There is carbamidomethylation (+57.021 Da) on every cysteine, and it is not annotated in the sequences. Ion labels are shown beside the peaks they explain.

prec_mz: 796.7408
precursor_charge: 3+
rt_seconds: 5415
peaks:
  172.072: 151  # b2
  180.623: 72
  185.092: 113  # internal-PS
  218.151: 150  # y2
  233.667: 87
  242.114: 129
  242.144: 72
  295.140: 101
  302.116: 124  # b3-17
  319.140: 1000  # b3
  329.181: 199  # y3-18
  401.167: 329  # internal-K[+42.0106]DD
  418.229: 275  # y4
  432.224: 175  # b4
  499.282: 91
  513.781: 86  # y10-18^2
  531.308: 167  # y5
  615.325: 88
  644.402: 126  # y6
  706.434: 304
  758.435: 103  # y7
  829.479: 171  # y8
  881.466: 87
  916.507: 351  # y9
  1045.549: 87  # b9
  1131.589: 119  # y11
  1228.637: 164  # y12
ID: NGFIQSLK[+42.0106]DDPSQSANLLAEAK, 99%
Mods: acetylation on K8
Mass error: +1.5 ppm
Explained intensity: 79%
Backbone bonds with an ion: 13 of 21
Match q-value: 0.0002
Neutral mass: 2387.201 Da

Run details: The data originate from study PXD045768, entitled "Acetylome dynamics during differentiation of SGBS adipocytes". Biological source: Homo sapiens. Sample details: strain: SGBS; material: differentiating adipocytes (cells); treatment: adipogenic differentiation; extract: acetyl-lysine immunoaffinity enriched peptides. The proteins underwent trypsin digestion. MS used: Q Exactive HF.